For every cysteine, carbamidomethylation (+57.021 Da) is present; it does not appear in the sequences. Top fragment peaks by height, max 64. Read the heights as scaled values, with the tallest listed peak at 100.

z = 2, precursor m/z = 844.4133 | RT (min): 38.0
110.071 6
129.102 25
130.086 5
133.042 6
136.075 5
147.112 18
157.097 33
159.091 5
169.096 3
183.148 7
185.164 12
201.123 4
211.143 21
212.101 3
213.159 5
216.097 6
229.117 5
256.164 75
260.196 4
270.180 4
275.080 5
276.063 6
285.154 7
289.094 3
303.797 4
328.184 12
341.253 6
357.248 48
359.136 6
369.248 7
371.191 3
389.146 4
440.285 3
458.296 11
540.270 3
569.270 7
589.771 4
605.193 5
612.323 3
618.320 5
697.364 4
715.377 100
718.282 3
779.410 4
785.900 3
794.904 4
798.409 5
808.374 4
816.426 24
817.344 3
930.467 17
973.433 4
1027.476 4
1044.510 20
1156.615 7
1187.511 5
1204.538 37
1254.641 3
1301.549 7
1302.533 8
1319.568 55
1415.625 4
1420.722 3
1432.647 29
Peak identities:
- y(1) +K, 147.112
- y(2) +I, 260.196
- y(3) +P, 357.248
- y(4) +T, 458.296
- y(5) +C, 618.320
- y(6) +P, 715.377
- y(7) +T, 816.426
- y(8) +N, 930.467
- y(9) +N, 1044.510
- y(10) +C, 1204.538
- y(11) +D, 1319.568
- y(12) +L, 1432.647
- b(2) +GV, 157.097
- b(3) +V, 256.164
- b(4) +L, 369.248
- b(9), 973.433
- y(1)-NH3, 130.086
- y(4)-H2O, 440.285
- y(6)-H2O, 697.364
- y(7)-H2O, 798.409
- y(9)-NH3, 1027.476
- y(10)-NH3, 1187.511
- y(11)-H2O, 1301.549
- y(11)-NH3, 1302.533
- y(12)-NH3, 1415.625
- a(2), 129.102
- a(4), 341.253
- PI-CO internal, 183.148
- VL-CO internal, 185.164
- LD-CO internal, 201.123
- PI internal, 211.143
- VL internal, 213.159
- NT internal, 216.097
- LD internal, 229.117
- CN internal, 275.080
- DC internal, 276.063
- VLD internal, 328.184
- TPC internal, 359.136
- LDC internal, 389.146
- PCTPI internal, 569.270
- imm. C(cam), 133.042
Rank 1: GVVLDCNNTPCTPIK, 99%
Calculated mass: 1686.8069 Da; Protein: Integrin alpha-6-like isoform X1 (LOC116297962, A0A6P8IBG7); Protein positions: 951-965; Order taken from the database: G1-V2

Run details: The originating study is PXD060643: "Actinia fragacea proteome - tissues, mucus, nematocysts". The sample comes from Actinia fragacea. Recorded for this sample: extract: SDT buffer protein extract, trypsin digest. Proteins were cut into peptides with trypsin. Spectra were acquired on Q Exactive HF.